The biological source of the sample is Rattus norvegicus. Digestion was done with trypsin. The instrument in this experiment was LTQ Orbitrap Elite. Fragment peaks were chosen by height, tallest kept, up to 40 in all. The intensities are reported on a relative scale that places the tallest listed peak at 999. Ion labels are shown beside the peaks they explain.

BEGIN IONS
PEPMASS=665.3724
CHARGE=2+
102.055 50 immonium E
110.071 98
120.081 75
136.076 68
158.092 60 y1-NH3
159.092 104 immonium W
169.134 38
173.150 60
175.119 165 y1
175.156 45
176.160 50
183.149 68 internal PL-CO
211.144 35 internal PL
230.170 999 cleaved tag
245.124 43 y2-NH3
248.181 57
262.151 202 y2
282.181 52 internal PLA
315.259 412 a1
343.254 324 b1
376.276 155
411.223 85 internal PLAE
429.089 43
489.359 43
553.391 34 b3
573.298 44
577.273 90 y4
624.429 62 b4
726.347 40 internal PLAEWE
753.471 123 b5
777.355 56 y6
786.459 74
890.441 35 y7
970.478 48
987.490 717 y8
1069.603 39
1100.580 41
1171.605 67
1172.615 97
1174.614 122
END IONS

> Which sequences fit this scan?
(tmt)-IPLAEWESR
ID confidence: 0.99
Could also be: none

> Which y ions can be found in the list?
y1, y2, y4, y6, y7 and y8.

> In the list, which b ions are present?
b1, b3, b4 and b5.